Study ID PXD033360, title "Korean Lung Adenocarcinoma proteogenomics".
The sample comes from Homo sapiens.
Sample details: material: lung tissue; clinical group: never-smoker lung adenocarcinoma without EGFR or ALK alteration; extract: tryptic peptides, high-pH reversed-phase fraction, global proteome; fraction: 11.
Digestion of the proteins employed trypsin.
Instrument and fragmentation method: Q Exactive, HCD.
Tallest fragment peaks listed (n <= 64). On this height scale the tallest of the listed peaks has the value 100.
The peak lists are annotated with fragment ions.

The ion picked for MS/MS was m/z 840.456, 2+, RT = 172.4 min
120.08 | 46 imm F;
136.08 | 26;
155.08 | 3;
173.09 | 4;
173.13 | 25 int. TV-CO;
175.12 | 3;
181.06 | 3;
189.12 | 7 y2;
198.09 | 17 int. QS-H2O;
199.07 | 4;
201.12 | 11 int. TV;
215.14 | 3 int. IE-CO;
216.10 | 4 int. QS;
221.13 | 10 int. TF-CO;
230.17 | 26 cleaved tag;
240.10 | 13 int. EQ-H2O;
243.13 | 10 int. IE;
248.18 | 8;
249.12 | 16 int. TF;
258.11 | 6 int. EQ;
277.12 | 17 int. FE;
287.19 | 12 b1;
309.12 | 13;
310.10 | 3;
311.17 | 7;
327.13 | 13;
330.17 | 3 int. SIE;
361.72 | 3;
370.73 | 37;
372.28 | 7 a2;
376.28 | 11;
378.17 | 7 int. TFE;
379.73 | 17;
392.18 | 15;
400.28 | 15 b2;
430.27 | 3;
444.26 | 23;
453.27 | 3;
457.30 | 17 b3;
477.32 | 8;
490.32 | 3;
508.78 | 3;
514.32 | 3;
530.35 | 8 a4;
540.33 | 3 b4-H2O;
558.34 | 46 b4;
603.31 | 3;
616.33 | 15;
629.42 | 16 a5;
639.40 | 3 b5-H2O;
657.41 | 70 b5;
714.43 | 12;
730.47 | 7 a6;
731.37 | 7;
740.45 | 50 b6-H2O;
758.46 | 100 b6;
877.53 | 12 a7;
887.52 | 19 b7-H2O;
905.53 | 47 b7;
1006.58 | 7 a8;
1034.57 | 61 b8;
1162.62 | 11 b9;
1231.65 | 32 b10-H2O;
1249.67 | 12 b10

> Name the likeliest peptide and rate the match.
[+229.1629]-GIGTVTFEQSIEAV (very high)